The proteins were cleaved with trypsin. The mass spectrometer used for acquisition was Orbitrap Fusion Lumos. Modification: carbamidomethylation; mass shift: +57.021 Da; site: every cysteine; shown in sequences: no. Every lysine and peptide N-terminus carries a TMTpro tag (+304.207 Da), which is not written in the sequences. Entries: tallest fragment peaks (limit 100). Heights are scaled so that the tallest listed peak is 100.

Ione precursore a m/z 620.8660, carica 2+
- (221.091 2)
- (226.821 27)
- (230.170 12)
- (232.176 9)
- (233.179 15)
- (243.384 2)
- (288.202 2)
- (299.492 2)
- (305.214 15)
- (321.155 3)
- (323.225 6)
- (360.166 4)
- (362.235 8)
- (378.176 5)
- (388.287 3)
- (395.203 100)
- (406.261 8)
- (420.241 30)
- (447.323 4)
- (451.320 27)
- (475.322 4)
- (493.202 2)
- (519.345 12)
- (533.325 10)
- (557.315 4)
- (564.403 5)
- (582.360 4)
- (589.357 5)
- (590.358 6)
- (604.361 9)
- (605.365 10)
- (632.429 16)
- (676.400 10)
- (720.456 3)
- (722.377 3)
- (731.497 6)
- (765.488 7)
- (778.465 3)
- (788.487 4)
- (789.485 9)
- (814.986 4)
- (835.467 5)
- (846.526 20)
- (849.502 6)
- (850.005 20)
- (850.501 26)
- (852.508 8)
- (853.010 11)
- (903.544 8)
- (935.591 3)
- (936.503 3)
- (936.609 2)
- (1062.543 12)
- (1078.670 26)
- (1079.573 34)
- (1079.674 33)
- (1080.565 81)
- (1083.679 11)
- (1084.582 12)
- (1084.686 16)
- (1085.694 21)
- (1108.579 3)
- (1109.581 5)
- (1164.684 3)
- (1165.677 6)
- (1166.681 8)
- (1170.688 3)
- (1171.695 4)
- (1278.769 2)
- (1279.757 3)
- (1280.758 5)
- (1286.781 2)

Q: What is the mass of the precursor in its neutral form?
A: Neutral mass: 1239.717 Da; formula: (m/z − 1.00728) × 2.

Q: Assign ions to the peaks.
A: 395.20 = y_3, 722.38 = y_6, 835.47 = y_7, 406.26 = b_1, 519.35 = b_2, 632.43 = b_3, 731.50 = b_4, 846.53 = b_5, 903.54 = b_6, 321.16 = y_2-NH3, 378.18 = y_3-NH3, 493.20 = y_4-NH3, 305.21 = intact tag

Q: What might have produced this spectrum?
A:
- TLIVDGYR - almost certain, 99%

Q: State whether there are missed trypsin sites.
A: There are none.

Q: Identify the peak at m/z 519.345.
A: The peak at m/z 519.345 belongs to b_2, i.e. the first 2 residues (TL), charge 1+.

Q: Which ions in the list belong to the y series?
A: y3, y6 and y7.